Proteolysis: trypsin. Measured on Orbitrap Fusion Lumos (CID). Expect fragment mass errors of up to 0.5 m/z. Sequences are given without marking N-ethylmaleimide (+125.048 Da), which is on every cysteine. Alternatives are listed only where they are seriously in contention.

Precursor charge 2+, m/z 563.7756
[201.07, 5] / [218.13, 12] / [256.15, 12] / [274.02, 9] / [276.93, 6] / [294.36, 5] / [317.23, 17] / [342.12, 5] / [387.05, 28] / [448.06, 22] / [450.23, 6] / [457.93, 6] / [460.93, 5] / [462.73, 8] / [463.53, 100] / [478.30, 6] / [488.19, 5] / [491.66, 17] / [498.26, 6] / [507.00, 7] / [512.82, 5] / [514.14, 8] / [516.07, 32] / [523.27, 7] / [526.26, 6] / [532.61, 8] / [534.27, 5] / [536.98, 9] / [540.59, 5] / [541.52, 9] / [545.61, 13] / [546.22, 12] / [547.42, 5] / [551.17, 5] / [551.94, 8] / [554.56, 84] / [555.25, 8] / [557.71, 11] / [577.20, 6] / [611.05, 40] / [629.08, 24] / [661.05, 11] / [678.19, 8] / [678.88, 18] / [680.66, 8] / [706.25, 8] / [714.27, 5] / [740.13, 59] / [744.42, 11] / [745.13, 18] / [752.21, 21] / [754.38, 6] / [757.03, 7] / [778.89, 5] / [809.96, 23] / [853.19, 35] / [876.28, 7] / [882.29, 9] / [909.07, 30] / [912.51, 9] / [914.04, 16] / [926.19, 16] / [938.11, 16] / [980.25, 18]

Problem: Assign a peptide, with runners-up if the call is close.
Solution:
#1 GSELEYMVAK - high, 99%

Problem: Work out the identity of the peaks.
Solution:
554.56: p-H2O 2+
740.13: y6
611.05: y5
853.19: y7
516.07: b5
909.07: b8
387.05: b4
809.96: b7
448.06: y4
980.25: b9
317.23: y3
491.66: y8 2+
218.13: y2
661.05: b6-H2O
274.02: b3
201.07: y2-NH3

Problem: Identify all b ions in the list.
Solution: b3, b4, b5, b7, b8 and b9.

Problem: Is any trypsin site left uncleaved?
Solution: Missed sites: 0.

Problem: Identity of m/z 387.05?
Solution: For m/z 387.05, the assignment is b4: the first 4 residues (GSEL), charge 1+.